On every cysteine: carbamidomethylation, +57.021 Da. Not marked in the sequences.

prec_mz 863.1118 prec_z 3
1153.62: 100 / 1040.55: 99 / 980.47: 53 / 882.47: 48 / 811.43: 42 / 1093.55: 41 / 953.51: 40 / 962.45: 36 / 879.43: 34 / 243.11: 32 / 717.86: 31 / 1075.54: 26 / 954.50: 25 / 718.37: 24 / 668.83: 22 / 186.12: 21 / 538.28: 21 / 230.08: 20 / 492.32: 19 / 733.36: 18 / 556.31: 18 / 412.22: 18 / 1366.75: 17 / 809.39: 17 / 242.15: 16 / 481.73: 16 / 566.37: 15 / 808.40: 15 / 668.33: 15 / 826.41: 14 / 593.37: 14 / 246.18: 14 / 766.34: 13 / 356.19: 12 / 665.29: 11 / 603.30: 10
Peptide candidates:
  NDSGKYTLTIQNVLSAASMTFVVK	0.90
Formula: C114H187N29O37S | Mass error: -8.8 ppm | Explained intensity: 84% | Bond coverage: 16 of 23 | Order taken from the database: N1-D2, S3-Y6, S18-M19, F21-V22, V23-K24
Peak identities: 186.12 is internal-GK; 230.08 is b2; 242.15 is internal-IQ; 243.11 is internal-QN; 246.18 is y2; 356.19 is internal-IQN; 481.73 is b9-H2O++; 492.32 is y4; 538.28 is b10-H2O++; 593.37 is y5; 665.29 is b6; 668.33 is b12++; 668.83 is b12++ isotope; 717.86 is b13++; 766.34 is b7; 809.39 is b15-NH3++; 811.43 is y7; 879.43 is b8; 882.47 is y8; 953.51 is y9; 962.45 is b9-H2O; 980.47 is b9; 1040.55 is y10; 1075.54 is b10-H2O; 1093.55 is b10; 1153.62 is y11; 1366.75 is y13

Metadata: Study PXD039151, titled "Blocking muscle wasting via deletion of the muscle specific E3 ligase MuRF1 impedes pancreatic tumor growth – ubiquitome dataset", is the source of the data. The sample was prepared from Mus musculus. The study asks whether the muscle-specific E3 ubiquitin ligase MuRF1 is required for muscle wasting caused by pancreatic cancer. Wild-type and MuRF1 knockout mice received orthotopic KPC pancreatic tumor cells or saline (sham), and tibialis anterior muscles were collected over tumor progression. This dataset covers the ubiquitinome, measured on pooled muscle samples per group. Experimental condition: material: tibialis anterior muscle (pooled); extract: diGly (K-ε-GG) ubiquitin remnant peptide enrichment. Proteins were proteolysed with trypsin. Fragment spectra were generated by HCD and measured on Orbitrap Fusion Lumos.